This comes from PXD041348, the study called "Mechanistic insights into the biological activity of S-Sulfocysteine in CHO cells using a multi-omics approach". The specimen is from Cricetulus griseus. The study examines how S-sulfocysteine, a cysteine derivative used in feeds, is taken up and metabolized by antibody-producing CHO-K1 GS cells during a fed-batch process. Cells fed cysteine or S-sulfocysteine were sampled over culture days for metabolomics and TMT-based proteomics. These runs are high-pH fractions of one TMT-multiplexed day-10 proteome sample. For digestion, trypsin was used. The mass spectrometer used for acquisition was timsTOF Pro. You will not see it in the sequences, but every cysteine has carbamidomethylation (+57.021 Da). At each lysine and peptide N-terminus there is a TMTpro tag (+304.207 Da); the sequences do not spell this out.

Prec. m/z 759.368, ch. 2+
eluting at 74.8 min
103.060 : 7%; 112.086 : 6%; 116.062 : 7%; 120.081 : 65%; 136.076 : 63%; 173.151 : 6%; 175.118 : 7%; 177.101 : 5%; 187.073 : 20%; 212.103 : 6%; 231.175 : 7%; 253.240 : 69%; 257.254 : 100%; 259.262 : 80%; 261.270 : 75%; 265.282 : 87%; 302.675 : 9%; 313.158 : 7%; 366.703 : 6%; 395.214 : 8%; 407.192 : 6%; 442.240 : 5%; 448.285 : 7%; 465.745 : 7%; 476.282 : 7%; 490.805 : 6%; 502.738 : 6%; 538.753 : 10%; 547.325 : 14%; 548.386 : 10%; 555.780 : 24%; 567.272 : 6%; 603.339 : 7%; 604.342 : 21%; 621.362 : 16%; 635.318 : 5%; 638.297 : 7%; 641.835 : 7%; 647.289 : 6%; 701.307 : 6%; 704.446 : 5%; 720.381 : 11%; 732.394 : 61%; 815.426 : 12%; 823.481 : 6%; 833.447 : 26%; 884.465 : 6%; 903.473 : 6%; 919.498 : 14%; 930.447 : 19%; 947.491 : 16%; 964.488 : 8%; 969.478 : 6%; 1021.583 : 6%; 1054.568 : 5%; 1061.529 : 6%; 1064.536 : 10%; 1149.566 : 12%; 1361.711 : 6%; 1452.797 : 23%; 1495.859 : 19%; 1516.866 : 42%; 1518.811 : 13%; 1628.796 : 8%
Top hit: GNAGQTNYGFAN (confidence 0.99)
Modifications: only the fixed ones
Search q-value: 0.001
Measured neutral mass: 1516.721 Da
Cleavage: one end was not made by the enzyme
Residues whose order the peaks leave open: G1-N2, Y8-N12
Annotated peaks: Imm-F = 120.081, Imm-Y = 136.076, y2-NH3+ = 187.073, a2+ = 448.285, b2+ = 476.282, b3+ = 547.325, b4+ = 604.342, b5+ = 732.394, b6+ = 833.447, a7+ = 919.498, b7+ = 947.491, b9-H2O+ = 1149.566